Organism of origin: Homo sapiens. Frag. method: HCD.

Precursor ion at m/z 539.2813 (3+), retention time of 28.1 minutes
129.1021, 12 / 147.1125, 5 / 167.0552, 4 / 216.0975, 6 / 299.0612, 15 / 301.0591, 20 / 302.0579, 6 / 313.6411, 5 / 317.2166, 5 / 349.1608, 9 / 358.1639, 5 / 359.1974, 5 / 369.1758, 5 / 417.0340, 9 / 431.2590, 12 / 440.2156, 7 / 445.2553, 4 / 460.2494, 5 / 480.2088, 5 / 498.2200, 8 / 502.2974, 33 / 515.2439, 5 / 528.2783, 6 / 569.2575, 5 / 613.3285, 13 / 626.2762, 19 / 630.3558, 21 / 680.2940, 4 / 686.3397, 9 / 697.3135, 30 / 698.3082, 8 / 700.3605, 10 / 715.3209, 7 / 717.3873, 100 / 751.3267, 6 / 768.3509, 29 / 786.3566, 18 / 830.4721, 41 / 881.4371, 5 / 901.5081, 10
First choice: EEKEQAALSQANGIK
Confidence: 99%
Modifications: none
Molecular formula: C67H114N20O26
Theoretical neutral mass: 1614.8213 Da
Error: +0.5 ppm
Peak annotations: 147.1125 = y1, 317.2166 = y3, 431.2590 = y4, 502.2974 = y5, 630.3558 = y6, 717.3873 = y7, 359.1974 = y7²⁺, 830.4721 = y8, 901.5081 = y9, 715.3209 = b6, 358.1639 = b6²⁺, 786.3566 = b7, 129.1021 = y1-H2O, 613.3285 = y6-NH3, 700.3605 = y7-NH3, 369.1758 = b3-H2O, 498.2200 = b4-H2O, 626.2762 = b5-H2O, 313.6411 = b5-H2O²⁺, 697.3135 = b6-H2O, 349.1608 = b6-H2O²⁺, 768.3509 = b7-H2O, 881.4371 = b8-H2O, 216.0975 = int(SQ), 515.2439 = int(EKEQ)